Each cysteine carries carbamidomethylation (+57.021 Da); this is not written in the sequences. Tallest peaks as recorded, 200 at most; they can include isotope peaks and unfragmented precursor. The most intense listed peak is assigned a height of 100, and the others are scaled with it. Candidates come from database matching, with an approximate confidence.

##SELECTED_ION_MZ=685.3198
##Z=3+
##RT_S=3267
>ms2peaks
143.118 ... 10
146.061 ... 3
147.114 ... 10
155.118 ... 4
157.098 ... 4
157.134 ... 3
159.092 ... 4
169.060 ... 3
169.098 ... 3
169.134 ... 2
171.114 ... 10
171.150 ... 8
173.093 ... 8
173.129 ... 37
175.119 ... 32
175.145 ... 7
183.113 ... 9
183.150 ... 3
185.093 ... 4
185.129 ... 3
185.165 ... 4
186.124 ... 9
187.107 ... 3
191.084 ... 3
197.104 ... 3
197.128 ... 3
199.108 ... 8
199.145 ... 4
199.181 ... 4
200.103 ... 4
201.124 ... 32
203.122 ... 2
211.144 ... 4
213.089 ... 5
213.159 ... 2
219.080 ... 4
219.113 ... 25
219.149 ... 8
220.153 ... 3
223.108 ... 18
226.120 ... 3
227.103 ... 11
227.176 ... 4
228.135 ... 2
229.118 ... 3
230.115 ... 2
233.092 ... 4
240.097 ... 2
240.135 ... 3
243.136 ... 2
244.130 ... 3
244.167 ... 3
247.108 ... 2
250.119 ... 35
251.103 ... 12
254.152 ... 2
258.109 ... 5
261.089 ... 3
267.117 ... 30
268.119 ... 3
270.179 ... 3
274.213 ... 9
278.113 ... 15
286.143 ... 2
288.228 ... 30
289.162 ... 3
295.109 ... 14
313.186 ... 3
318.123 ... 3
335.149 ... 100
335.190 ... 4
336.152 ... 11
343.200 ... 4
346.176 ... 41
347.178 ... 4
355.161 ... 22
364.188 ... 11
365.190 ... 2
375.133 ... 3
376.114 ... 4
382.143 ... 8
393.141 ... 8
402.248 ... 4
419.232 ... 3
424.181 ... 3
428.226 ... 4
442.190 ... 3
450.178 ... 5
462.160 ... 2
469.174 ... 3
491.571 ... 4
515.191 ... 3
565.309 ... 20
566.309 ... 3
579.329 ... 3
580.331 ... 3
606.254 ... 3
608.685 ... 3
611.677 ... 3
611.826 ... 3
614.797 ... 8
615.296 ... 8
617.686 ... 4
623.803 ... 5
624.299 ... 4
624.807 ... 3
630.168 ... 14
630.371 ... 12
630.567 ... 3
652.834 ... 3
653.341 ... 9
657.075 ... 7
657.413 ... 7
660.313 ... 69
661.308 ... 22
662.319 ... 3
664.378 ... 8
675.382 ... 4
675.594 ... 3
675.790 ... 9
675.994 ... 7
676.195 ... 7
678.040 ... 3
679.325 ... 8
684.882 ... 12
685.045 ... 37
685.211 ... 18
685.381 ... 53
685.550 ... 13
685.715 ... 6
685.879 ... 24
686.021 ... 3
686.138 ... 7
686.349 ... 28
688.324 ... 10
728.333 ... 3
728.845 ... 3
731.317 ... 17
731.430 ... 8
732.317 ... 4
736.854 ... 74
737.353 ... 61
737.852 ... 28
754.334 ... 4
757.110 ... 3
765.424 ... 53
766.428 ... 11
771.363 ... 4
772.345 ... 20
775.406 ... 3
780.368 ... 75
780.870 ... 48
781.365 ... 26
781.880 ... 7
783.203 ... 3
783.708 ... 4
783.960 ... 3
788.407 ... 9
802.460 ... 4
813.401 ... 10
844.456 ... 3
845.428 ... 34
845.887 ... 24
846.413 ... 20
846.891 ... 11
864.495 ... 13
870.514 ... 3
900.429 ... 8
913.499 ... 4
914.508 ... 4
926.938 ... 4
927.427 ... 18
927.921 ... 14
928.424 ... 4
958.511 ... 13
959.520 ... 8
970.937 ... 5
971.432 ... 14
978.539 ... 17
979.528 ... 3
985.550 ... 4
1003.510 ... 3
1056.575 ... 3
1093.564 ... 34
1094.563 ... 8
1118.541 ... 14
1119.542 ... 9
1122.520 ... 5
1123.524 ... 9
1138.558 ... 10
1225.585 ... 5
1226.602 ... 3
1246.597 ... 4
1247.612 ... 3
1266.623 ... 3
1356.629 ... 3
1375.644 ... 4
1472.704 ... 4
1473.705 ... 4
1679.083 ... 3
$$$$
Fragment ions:
y2: 335.149
y13^2: 780.368
y12^2: 736.854
y5: 660.313
y12^2 isotope: 737.353
y13^2 isotope: 780.870
b3-H2O: 346.176
a2: 173.129
y7: 845.428
b2: 201.124
y1: 175.119
internal-YM-CO: 267.117
y12^2 2nd isotope: 737.852
y13^2 2nd isotope: 781.365
y14^2: 845.887
b6-H2O: 661.308
internal-PEQ: 355.161
y15^2: 927.427
internal-SY-CO: 223.108
y9: 1118.541
internal-YM: 295.109
y15^2 isotope: 927.921
y8: 958.511
internal-SY: 251.103
internal-PE: 227.103
b3: 364.188
y2 isotope: 336.152
internal-LG: 171.114
y11^2: 688.324
internal-LG-CO: 143.118
y6: 788.407
y9 isotope: 1119.542
b2-H2O: 183.113
internal-GK: 186.124
y10-NH3^2: 615.296
internal-SYM: 382.143
y10-H2O^2: 614.797
internal-PE-CO: 199.108
y8 isotope: 959.520
y16^2: 970.937
y10^2: 623.803
internal-EQ: 258.109
y3: 450.178
y12: 1472.704
internal-MS: 219.080
internal-SP: 185.093
internal-SP-CO: 157.098
b3-H2O isotope: 347.178
internal-SY-H2O: 233.092
y11: 1375.644
y15^2 2nd isotope: 928.424
internal-PL: 211.144
y10^2 isotope: 624.299
y13-H2O^2: 771.363
y10: 1246.597
y12 isotope: 1473.705
internal-MS-CO: 191.084
y12-NH3^2: 728.333
internal-SPEQ: 442.190
internal-LD: 229.118
y2-NH3: 318.123
internal-SYMS: 469.174
internal-PL-CO: 183.150
internal-YM-CO isotope: 268.119
internal-PEQC: 515.191
b3 isotope: 365.190
internal-EQ-H2O: 240.097
internal-EQ-CO: 230.115
Candidate sequences:
1) LSYMSPEQCLGKPLDCR - 0.99
Calculated monoisotopic mass: 2052.9431 Da
Explained intensity: 52%
Bond coverage: 15 of 16
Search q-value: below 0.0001
Protein match: Serine/threonine protein kinase (MXAN_5116, Q1D253)
Organism: Myxococcus xanthus
Order not fixed by the main ion series: P13-L14

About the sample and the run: Source species: Myxococcus xanthus DK 1622. Experimental condition: strain: DK1622 derivative. Peptides were generated by digestion with trypsin. For these measurements the instrument was Q Exactive.